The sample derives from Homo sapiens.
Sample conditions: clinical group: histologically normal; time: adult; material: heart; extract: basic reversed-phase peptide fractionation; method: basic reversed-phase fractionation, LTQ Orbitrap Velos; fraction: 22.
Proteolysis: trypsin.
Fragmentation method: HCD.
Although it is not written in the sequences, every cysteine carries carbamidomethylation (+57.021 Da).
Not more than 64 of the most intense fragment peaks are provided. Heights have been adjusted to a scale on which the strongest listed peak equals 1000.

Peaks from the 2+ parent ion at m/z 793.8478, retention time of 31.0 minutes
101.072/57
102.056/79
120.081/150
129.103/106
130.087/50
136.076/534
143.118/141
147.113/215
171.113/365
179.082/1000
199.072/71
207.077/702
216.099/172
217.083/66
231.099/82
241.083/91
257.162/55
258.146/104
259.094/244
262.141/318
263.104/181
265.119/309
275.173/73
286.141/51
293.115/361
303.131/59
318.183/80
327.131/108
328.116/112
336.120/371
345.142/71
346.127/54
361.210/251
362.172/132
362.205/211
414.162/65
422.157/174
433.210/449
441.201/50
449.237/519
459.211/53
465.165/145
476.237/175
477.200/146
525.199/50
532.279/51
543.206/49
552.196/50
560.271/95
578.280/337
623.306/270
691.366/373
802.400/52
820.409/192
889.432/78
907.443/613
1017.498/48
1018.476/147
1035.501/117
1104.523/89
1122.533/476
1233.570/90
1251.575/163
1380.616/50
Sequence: [Carbamyl]-YEESQSELESSQK [99%]
Monoisotopic mass: 1585.6744 Da | Precursor mass error: +4.2 ppm | Share of listed intensity explained: 69% | Cleavages seen: 12 of 12 | Measured neutral mass: 1585.681 Da
Peak annotations: 101.072: Imm-Q, 102.056: Imm-E, 129.103: y(1)-18, 130.087: y(1)-17, 136.076: Imm-Y, 147.113: y(1), 179.082: a(1), 199.072: int. ES-18, 207.077: b(1), 216.099: int. SQ, 217.083: int. ES, 231.099: int. EE-28, 241.083: int. EE-18, 257.162: y(2)-18, 258.146: y(2)-17, 259.094: int. EE, 275.173: y(2), 303.131: int. SQS, 327.131: int. ESQ-18, 328.116: int. EES-18, 336.120: b(2), 345.142: int. ESQ, 346.127: int. EES, 362.205: y(3), 449.237: y(4), 459.211: int. SELE, 465.165: b(3), 552.196: b(4), 560.271: y(5)-18, 578.280: y(5), 691.366: y(6), 802.400: y(7)-18, 820.409: y(7), 889.432: y(8)-18, 907.443: y(8), 1017.498: y(9)-18, 1018.476: y(9)-17, 1035.501: y(9), 1104.523: y(10)-18, 1122.533: y(10), 1233.570: y(11)-18, 1251.575: y(11), 1380.616: y(12)